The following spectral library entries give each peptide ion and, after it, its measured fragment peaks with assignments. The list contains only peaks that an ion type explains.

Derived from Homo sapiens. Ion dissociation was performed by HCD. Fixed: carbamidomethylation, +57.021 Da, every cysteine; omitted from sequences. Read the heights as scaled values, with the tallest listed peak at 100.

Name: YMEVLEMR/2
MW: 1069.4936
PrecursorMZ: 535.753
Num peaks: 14
136.075 56 Y immonium
175.119 22 y1
185.165 4 internal VL-CO
213.159 3 internal VL
261.091 4 internal ME
267.115 58 a2
295.109 18 b2
306.158 38 y2
424.152 7 b3
435.199 14 y3
548.281 40 y4
647.349 42 y5
776.394 100 y6
907.436 33 y7
Confidence in the match: very strong, 99%

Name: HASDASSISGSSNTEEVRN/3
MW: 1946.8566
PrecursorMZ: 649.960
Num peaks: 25
110.071 12 H immonium
145.061 10 internal SG
181.108 13 a2
209.104 16 b2
289.162 45 y2
388.227 18 y3
411.160 15 b4
457.212 12 b10++
482.202 12 b5
517.270 38 y4
551.221 21 b6-H2O
638.256 100 b7-H2O
646.318 45 y5
656.260 80 b7
747.362 58 y6
751.341 13 b8-H2O
769.343 16 b8
861.402 43 y7
913.408 13 b10
948.439 18 y8
1000.445 14 b11
1075.474 14 y10-NH3
1092.501 29 y10
1161.517 20 y11-H2O
1179.519 48 y11
Confidence in the match: very strong, 99%

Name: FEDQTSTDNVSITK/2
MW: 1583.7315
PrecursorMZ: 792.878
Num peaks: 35
120.082 96 F immonium
129.103 15 y1-H2O
130.087 4 y1-NH3
147.114 11 y1
227.068 17 internal ED-H2O
230.079 3 internal DN
230.151 9 y2-H2O
244.094 23 internal DQ
245.078 3 internal ED
248.162 45 y2
249.125 100 a2
277.120 70 b2
327.131 9 internal DQT-H2O
345.142 9 internal DQT
361.245 10 y3
374.136 7 b3-H2O
392.148 27 b3
430.272 3 y4-H2O
448.279 61 y4
502.195 3 b4-H2O
520.209 3 b4
547.348 10 y5
588.303 3 y11-H2O++
661.389 28 y6
758.415 3 y7-H2O
776.416 15 y7
877.467 37 y8
946.487 3 y9-H2O
964.498 67 y9
1047.543 7 y10-H2O
1065.546 60 y10
1176.577 12 y11-NH3
1193.615 4 y11
1290.632 3 y12-H2O
1308.641 26 y12
Confidence in the match: very strong, 99%